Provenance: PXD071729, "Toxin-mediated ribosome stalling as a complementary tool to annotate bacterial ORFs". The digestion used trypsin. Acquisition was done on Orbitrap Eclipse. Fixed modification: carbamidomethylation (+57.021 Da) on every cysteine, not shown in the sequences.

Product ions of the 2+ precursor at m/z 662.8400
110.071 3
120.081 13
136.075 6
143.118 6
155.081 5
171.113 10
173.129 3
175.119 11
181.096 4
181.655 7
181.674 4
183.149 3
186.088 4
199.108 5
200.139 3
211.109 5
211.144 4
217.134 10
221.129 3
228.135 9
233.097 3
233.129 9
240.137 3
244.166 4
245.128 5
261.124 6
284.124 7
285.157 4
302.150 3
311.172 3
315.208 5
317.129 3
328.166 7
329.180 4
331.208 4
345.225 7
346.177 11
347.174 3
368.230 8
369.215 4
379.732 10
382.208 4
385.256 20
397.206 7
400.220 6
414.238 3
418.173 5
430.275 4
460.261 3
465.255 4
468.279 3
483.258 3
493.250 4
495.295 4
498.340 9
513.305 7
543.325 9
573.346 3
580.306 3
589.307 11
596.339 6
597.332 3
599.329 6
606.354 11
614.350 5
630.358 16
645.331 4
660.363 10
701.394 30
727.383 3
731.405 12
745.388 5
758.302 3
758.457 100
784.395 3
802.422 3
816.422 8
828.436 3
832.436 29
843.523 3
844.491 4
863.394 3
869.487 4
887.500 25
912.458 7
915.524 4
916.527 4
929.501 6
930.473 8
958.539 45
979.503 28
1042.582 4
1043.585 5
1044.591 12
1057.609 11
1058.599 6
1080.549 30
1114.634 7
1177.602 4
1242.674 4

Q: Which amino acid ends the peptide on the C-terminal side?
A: The residue is arginine (R).

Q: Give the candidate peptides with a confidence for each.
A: FPTFMAGIDAVR
Est. probability: 99%

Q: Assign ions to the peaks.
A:
120.081 imm(F)
175.119 y1
217.134 a2
245.128 b2
328.166 b3-H2O
345.225 y3
346.177 b3
493.250 b4
580.306 y11-H2O++
589.307 y11++
630.358 y6
701.394 y7
832.436 y8
979.503 y9
1080.549 y10
1177.602 y11
Probably mixed in: VQTAITMGQVAEPYLPLR, charge 3, m/z 663.03; its peaks: b2 228.135, b3 329.180, y3 385.256, b4 400.220, y4 498.340, b5 513.305, b6 614.350, b7 745.388, y6 758.457, y7 887.500, b9 930.473, y8 958.539, y9 1057.609